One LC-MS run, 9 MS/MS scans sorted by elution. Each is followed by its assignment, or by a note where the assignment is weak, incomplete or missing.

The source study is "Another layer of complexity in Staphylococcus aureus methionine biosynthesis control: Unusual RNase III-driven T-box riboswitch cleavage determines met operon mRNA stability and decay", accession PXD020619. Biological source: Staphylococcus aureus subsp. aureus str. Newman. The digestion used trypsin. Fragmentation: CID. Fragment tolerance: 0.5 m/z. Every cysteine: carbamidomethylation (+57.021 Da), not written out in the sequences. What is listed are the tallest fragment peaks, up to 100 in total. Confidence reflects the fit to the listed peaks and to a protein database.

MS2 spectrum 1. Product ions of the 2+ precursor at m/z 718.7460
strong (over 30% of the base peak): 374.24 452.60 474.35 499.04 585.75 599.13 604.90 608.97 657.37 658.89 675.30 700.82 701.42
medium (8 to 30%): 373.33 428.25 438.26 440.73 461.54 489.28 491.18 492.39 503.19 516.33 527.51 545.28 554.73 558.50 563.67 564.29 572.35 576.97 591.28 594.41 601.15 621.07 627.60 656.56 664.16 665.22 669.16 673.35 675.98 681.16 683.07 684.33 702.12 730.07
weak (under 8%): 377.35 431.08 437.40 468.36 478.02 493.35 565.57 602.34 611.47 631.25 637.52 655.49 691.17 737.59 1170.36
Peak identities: nothing assigned
Sequences that fit: no reliable match

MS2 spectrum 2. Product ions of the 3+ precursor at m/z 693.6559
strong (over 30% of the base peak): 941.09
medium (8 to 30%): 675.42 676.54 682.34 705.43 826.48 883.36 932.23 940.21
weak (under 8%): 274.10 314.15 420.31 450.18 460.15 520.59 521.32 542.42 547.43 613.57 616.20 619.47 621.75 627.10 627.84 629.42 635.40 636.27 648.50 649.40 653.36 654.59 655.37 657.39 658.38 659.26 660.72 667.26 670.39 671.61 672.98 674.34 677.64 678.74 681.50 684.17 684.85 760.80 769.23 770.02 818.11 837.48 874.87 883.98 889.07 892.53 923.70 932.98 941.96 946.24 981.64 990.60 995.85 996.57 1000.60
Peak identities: 674.34 y5, 682.34 b5
Sequences that fit:
- LNYYKETKPHMTFYDE	unlikely, 30%

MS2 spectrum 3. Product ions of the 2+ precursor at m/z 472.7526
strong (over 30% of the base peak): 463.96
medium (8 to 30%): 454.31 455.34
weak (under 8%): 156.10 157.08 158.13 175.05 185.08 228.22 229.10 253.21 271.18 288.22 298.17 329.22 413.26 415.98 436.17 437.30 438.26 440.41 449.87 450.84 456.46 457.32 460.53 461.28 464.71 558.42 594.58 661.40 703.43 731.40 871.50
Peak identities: 175.05 y1, 457.32 y4, 703.43 y6, 463.96 prec-H2O²⁺
Sequences that fit:
- QLMDKGPR	possible, 55%

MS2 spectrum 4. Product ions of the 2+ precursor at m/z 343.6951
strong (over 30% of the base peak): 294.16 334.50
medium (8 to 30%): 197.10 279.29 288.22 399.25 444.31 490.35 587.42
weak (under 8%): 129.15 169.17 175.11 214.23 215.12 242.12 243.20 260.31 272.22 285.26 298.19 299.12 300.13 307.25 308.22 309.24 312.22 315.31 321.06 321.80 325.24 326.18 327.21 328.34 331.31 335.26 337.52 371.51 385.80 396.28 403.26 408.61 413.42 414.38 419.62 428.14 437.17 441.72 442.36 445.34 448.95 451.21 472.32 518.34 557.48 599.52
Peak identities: nothing assigned
Sequences that fit: no peptide assigned

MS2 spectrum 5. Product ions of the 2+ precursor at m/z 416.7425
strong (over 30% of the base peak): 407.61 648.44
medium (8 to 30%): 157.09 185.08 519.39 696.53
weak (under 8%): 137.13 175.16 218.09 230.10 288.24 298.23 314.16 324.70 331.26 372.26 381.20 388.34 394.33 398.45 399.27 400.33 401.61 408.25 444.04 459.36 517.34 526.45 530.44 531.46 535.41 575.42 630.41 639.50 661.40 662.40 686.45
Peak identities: 331.26 y3, 519.39 y5, 648.44 y6, 381.20 y7²⁺, 185.08 b2, 630.41 y6-H2O, 157.09 a2, 407.61 prec-H2O²⁺
Sequences that fit:
- AIETSLAK	probable, 90%

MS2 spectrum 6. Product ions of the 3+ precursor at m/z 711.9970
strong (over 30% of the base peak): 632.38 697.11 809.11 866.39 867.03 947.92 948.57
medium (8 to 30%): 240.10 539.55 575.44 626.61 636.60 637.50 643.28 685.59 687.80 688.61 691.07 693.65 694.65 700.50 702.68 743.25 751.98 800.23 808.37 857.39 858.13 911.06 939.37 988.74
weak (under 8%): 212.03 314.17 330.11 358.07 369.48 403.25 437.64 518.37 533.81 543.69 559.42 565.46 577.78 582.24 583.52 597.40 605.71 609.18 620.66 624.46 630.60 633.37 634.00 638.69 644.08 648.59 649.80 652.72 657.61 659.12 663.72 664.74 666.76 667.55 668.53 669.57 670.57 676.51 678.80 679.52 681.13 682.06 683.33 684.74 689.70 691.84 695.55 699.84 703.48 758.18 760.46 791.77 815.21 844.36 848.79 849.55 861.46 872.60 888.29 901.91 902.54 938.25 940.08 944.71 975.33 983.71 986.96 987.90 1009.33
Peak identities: nothing assigned
Sequences that fit: no reliable match

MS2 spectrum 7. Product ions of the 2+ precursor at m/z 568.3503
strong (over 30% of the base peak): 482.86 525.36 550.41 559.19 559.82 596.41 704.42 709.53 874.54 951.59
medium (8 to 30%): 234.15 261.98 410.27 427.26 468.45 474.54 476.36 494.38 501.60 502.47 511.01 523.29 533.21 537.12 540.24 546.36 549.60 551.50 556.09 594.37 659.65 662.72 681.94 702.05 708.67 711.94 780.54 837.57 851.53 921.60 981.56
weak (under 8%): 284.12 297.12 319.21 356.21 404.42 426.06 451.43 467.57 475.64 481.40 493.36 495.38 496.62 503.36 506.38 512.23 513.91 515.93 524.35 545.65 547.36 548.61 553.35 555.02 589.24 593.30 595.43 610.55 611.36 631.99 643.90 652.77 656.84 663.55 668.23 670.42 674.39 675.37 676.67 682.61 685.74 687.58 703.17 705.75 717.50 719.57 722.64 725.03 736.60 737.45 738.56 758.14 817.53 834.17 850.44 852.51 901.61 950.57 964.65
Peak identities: nothing assigned
Sequences that fit: no confident match

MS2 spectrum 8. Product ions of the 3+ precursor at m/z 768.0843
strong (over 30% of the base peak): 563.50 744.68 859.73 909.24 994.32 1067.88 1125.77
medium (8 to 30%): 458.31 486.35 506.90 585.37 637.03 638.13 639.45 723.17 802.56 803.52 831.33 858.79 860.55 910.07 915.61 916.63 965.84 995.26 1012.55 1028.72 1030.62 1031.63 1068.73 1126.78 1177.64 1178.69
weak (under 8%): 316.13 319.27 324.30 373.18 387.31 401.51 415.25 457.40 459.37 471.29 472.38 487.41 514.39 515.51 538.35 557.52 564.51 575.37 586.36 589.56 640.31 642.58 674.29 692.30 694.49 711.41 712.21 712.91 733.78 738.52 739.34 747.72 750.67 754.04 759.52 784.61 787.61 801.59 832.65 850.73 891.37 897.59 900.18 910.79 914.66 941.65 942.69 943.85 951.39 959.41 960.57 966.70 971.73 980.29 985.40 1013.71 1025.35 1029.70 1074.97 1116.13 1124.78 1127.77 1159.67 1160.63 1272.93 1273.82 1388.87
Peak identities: nothing assigned
Sequences that fit: unknown

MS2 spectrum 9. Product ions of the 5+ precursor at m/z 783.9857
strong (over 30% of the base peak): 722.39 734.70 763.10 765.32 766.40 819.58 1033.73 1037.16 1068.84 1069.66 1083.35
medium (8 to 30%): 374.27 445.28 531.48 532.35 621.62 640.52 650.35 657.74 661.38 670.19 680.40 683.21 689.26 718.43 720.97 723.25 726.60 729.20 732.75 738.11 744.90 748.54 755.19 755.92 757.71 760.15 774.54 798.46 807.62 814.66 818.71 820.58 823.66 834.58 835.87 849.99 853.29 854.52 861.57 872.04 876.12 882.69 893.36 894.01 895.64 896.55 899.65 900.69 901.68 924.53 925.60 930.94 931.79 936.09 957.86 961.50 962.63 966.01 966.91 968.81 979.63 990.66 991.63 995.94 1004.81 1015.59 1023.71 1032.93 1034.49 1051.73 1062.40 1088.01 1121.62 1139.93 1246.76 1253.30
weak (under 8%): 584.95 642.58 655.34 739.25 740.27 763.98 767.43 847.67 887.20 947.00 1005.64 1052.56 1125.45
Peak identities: nothing assigned
Sequences that fit: unidentified